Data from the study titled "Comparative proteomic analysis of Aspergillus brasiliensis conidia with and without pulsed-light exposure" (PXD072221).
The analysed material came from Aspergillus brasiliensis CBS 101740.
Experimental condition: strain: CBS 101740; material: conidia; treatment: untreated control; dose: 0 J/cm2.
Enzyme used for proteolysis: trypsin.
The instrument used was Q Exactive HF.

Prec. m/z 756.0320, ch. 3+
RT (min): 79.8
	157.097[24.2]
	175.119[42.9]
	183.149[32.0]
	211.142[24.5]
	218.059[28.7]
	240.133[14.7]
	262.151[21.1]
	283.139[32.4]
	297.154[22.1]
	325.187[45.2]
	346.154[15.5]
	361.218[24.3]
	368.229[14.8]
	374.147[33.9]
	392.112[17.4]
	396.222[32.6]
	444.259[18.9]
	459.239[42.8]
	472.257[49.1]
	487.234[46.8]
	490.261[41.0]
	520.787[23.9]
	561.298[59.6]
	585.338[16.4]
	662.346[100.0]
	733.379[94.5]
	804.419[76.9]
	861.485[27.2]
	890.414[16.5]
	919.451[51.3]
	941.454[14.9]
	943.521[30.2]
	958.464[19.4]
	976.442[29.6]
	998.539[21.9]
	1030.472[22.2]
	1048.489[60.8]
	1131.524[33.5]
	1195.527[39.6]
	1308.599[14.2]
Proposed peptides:
1) GVGC(+57.02)IPINFLM(+15.99)EDAATAEVSR (high, 99%)
Chemical formula: C96H156N26O33S2; Error: -1.2 ppm; Backbone bonds with an ion: 15 of 20; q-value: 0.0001; Source protein: Malate synthase (ASPBRDRAFT_46355, A0A1L9UBU2); Position in protein: 437-457; Observed mass: 2265.074 Da; Stretches of unproven order: G1-V2, G3-C4, P6-F9
Peak labels: b2 (157.097), y1 (175.119), internal IP-CO (183.149), internal IP (211.142), internal GC(+57.02) (218.059), y2 (262.151), internal PIN (325.187), a4 (346.154), y3 (361.218), b4 (374.147), internal M(+15.99)ED (392.112), a5 (459.239), y4-H2O (472.257), b5 (487.234), y4 (490.261), y5 (561.298), internal PINFL (585.338), y6 (662.346), y7 (733.379), y8 (804.419), y9 (919.451), b9-NH3 (941.454), y10-H2O (1030.472), y10 (1048.489), y11-CH4SO (1131.524), y11 (1195.527), y12 (1308.599)